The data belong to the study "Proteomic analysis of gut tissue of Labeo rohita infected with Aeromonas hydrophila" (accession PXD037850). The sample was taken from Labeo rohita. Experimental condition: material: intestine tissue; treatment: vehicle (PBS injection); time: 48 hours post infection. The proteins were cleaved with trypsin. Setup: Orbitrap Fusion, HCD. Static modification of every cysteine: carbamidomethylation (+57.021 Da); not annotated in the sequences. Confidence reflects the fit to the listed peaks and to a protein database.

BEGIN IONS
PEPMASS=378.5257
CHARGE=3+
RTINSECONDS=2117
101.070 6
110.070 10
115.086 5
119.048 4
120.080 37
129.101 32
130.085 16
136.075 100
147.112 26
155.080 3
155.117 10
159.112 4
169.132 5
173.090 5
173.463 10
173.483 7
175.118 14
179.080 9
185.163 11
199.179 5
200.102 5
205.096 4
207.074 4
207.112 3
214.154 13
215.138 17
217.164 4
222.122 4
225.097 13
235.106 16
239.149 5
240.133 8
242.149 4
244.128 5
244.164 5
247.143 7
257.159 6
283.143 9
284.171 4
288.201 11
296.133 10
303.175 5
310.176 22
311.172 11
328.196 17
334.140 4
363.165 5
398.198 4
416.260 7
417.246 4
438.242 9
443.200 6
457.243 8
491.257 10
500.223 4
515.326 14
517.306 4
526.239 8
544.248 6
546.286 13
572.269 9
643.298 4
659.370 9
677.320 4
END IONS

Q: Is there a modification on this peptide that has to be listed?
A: No, none.

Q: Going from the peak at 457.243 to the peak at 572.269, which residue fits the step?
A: A residue mass of 115.027, that of aspartate (D), matches the observed gap of 115.026.

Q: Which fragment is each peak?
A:
m/z 101.07: immonium Q
m/z 120.08: b2-H2O++
m/z 129.10: y1-H2O
m/z 130.09: y1-NH3
m/z 136.08: immonium Y
m/z 147.11: y1
m/z 200.10: int QA
m/z 207.11: int AY-CO
m/z 235.11: int AY
m/z 239.15: b2-H2O
m/z 240.13: b2-NH3
m/z 257.16: b2
m/z 310.18: y2
m/z 311.17: b3-NH3
m/z 328.20: b3
m/z 334.14: int ADF
m/z 363.17: int QAY
m/z 457.24: y3
m/z 491.26: b4
m/z 572.27: y4
m/z 643.30: y5
m/z 677.32: b6

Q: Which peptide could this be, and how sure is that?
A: KQAYADFYK
Est. probability: 0.99

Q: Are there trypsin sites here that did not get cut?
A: No cut occurred after K1, so the count is 1.

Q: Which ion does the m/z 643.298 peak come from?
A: m/z 643.298 is y5: the last 5 residues (ADFYK), charge 1+.